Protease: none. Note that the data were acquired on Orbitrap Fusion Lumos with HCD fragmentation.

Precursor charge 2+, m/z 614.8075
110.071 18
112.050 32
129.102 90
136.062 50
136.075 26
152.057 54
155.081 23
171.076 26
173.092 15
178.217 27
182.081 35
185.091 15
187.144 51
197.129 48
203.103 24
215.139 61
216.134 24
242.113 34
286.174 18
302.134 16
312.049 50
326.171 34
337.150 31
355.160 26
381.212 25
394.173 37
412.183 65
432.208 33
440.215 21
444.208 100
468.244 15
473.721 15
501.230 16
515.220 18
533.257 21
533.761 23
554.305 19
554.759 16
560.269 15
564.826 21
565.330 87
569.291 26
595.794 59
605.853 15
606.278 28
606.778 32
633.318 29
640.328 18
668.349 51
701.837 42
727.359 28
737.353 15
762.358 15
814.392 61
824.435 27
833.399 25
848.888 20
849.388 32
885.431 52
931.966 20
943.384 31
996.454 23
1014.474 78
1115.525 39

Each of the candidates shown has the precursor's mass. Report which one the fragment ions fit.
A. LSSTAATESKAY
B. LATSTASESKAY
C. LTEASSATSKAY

C: LTEASSATSKAY. b and y ion matches: 4 for A, 5 for B and 11 for C.

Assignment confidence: 99%
Peak labels: 136.075 imm. Y, 182.081 y1+, 187.144 a2+, 197.129 b2-H2O+, 215.139 b2+, 302.134 TEA internal, 326.171 b3-H2O+, 381.212 y3+, 468.244 y4+, 569.291 y5+, 640.328 y6+, 727.359 y7+, 814.392 y8+, 885.431 y9+, 996.454 y10-H2O+, 1014.474 y10+, 1115.525 y11+